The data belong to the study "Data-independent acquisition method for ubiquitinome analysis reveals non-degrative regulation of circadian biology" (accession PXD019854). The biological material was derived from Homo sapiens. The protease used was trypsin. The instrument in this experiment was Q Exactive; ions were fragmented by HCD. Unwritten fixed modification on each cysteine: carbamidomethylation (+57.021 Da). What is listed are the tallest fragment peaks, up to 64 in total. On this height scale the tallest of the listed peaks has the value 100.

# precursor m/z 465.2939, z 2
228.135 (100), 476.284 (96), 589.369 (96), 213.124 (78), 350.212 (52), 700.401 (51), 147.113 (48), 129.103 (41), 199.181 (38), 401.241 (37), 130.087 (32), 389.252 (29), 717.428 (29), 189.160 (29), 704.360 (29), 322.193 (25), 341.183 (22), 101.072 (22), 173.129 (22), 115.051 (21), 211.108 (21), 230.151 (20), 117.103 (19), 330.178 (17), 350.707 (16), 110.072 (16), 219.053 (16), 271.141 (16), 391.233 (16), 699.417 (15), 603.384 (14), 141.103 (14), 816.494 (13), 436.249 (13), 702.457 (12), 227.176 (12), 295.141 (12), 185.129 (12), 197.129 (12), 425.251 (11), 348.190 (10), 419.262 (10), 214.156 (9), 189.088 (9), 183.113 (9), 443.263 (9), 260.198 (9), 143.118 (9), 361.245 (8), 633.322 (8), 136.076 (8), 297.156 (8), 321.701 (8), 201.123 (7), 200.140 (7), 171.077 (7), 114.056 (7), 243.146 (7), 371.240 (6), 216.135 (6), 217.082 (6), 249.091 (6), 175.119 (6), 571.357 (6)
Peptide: LNVK[+114.0429]LTK
Confidence in the match: 0.99
Alternatives: none
Mods: a diglycine remnant of ubiquitin on K4
Precursor mass error: +2.9 ppm
Cleavages seen: 5 of 6
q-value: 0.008
Ions assigned: y1-H2O 129.103, y1-NH3 130.087, y1 147.113, a2 200.140, b2-NH3 211.108, b2 228.135, y2-H2O 230.151, y3 361.245, y4 603.384, y5 702.457, y6 816.494